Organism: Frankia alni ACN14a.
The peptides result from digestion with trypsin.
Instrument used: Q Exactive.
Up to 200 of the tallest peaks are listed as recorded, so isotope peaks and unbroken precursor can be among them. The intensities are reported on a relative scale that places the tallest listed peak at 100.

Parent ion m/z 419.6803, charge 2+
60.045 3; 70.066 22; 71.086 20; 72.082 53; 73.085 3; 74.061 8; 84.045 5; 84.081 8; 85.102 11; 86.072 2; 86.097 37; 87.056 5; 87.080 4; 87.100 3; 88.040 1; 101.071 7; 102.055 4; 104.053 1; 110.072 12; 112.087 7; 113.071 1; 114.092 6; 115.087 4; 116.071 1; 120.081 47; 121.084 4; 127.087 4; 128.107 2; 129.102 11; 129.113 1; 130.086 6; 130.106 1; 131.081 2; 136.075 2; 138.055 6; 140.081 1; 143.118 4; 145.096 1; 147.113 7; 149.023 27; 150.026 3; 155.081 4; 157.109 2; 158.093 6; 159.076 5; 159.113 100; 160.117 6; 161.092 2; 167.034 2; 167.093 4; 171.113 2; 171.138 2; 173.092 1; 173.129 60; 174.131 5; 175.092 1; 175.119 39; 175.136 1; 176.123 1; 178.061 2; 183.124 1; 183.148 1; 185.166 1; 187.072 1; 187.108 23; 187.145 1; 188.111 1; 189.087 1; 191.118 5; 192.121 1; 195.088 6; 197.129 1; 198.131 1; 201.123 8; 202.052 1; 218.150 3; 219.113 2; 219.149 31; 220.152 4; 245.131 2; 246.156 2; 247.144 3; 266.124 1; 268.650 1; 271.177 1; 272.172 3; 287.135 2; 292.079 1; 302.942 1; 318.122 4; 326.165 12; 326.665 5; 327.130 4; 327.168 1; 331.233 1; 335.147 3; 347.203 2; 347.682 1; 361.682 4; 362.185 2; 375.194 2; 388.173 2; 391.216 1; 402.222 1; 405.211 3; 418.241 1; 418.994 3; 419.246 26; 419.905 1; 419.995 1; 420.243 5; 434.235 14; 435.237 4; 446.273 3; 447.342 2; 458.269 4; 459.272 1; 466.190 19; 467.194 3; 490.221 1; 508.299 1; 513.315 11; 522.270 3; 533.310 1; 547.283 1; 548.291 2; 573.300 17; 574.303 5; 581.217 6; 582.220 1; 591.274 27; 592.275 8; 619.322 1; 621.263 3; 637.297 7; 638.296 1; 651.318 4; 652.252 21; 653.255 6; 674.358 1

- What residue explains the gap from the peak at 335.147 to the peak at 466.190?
  Between the peaks lies a gap of 131.043, matching methionine (M), for which the residue mass is 131.040.

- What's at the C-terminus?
  Arginine, R.

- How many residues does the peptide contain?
  Its length is 7 residues.

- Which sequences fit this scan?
  1. SVADMC[Carbamidomethyl]R	99%

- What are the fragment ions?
  60.045 (a1); 72.082 (imm V); 73.085 (imm V isotope); 88.040 (imm D); 104.053 (imm M); 112.087 (imm R-NH3); 129.113 (imm R); 157.109 (y1-H2O); 158.093 (y1-NH3); 159.113 (a2); 160.117 (a2 isotope); 175.119 (y1); 176.123 (y1 isotope); 187.108 (b2); 188.111 (b2 isotope); 318.122 (y2-NH3); 335.147 (y2); 466.190 (y3); 467.194 (y3 isotope); 581.217 (y4); 582.220 (y4 isotope); 652.252 (y5); 653.255 (y5 isotope)

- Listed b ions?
  b2.

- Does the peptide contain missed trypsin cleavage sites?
  It has none.

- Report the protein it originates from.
  UDP-glucose 4-epimerase (galE, Q0RDT8), residues 323 to 329.

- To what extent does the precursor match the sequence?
  Error in ppm: -1.5 (calculated m/z 419.6809).